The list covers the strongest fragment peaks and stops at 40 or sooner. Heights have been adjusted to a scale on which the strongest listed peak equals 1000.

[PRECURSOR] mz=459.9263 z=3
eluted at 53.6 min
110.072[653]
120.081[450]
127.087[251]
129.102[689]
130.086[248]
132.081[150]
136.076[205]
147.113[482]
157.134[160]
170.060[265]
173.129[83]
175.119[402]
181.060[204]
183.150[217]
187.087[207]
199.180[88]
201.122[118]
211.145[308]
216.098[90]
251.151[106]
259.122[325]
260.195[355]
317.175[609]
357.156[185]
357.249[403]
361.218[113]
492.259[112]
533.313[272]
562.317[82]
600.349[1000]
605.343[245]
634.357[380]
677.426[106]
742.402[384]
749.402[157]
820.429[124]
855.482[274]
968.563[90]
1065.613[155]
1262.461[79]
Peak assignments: 175.119 is y1 +R, 361.218 is y3 +VS, 492.259 is y4 +M, 605.343 is y5 +L, 742.402 is y6 +H, 855.482 is y7 +L, 968.563 is y8 +L, 1065.613 is y9 +P, 533.313 is y9(2+), 216.098 is b2 +SQ, 110.072 is H immonium
Top candidate: SQPPLLHLMVSR
P(correct): 0.99
Mods: none | Chemical formula: C61H104N18O16S | Share of listed intensity explained: 26% | Backbone bonds with an ion: 9 of 11 | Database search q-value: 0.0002 | Protein: Trehalase (LOC410484, A0A7M7R4I7) | Protein positions: 226-237

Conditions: Derived from Apis mellifera. The study asks why honey bees selected for royal jelly production raise far more queens, focusing on sensory differences in nurse bees. Antennal proteomes of nurse bees from unselected Italian bees and royal jelly bees (3 colonies each) were compared by label-free quantification. Protein digestion was performed with trypsin. Instrument used: Q Exactive.